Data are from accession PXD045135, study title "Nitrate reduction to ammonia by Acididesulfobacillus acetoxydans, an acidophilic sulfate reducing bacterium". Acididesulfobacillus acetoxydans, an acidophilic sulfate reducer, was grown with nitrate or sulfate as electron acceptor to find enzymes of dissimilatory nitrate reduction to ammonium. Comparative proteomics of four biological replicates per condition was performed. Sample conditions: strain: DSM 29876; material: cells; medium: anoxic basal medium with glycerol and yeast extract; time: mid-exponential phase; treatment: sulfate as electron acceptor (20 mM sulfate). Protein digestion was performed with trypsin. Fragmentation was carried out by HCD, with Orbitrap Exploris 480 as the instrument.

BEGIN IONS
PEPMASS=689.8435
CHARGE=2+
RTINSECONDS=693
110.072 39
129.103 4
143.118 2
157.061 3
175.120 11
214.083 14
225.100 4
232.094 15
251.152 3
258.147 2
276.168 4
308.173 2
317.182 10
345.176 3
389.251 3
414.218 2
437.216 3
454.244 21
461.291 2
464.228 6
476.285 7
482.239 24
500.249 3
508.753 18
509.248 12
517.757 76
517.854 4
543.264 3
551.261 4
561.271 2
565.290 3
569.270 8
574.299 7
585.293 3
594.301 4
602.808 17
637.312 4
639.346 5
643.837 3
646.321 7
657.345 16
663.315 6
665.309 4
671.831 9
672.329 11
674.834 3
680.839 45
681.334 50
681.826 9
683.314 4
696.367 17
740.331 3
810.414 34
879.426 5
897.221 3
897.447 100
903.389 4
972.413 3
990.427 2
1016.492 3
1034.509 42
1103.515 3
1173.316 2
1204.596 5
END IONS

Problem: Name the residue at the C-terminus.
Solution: Arginine (R)

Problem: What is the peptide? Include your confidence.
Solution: SSGLHSNGYSLTR
Conf.: very high

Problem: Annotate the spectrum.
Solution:
110.072: H immonium
157.061: b2-18
175.120: y1
214.083: b3-18
225.100: internal HS
232.094: b3
251.152: internal LH
258.147: internal SGL
276.168: y2
308.173: internal GLH
317.182: a4
345.176: b4
389.251: y3
454.244: a5
464.228: b5-18
476.285: y4
482.239: b5
508.753: y9-18^2
509.248: y9-17^2
517.757: y9^2
543.264: b11-18^2
551.261: b6-18
565.290: y10-18^2
569.270: b6
574.299: y10^2
594.301: y11-17^2
602.808: y11^2
637.312: y12-18^2
639.346: y5
646.321: y12^2
665.309: b7-18
680.839: p-18^2
681.334: p-17^2
683.314: b7
696.367: y6
740.331: b8
810.414: y7
879.426: y8-18
897.447: y8
903.389: b9
972.413: b10-18
990.427: b10
1016.492: y9-18
1034.509: y9
1103.515: b11
1204.596: y11

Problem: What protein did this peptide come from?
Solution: Phosphoribosylformylglycinamidine cyclo-ligase (purM, A0A8S0WXI0), residues 183 to 195.